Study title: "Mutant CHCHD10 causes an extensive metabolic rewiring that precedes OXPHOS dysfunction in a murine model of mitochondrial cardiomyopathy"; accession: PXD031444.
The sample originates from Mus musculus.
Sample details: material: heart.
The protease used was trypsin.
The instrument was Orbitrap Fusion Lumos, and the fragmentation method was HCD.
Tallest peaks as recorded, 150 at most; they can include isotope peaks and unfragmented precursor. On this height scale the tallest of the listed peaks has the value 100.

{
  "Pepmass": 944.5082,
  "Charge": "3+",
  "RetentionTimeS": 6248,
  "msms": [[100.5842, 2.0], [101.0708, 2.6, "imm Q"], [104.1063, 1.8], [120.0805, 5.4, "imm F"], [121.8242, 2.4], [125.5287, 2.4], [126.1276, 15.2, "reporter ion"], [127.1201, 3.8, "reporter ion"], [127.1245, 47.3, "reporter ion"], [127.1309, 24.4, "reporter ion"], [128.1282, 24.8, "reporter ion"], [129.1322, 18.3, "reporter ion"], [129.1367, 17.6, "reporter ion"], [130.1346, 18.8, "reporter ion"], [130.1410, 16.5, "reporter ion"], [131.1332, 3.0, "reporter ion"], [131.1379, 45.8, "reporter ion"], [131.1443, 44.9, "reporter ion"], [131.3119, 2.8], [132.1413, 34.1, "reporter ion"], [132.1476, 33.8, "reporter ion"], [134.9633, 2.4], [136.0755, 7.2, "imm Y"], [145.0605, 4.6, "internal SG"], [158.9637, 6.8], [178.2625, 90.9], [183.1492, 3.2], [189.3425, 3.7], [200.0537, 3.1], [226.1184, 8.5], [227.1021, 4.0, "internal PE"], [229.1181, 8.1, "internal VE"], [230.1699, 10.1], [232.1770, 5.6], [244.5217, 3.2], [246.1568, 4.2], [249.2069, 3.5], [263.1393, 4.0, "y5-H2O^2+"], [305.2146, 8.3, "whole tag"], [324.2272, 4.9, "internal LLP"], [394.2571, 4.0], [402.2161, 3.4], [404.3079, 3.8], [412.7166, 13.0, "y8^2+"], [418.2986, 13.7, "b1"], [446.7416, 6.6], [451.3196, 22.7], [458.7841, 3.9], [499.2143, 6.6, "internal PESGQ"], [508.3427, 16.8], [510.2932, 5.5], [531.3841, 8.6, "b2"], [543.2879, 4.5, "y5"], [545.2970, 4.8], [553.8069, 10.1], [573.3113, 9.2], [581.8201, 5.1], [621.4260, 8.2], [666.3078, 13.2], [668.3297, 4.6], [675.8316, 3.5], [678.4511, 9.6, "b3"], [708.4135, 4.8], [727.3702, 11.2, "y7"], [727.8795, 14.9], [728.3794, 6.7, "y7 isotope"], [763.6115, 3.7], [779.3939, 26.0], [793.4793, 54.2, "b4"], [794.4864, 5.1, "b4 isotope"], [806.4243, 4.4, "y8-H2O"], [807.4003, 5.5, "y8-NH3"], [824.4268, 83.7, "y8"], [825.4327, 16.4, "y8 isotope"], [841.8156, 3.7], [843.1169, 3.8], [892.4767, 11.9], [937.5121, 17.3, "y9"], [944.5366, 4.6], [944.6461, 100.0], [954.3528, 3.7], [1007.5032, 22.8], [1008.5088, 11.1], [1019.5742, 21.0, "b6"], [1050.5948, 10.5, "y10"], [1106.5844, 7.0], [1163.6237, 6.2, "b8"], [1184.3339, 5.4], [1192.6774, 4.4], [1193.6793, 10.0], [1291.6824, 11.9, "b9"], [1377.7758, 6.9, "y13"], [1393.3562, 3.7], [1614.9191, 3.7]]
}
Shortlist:
#1 (+304.21)-LLFDPESGQYVEVLLPPSPSPSR - 0.99
Calculated monoisotopic mass: 2830.5078 Da
Intensity explained: 58%
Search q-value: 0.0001
Precursor neutral mass: 2830.503 Da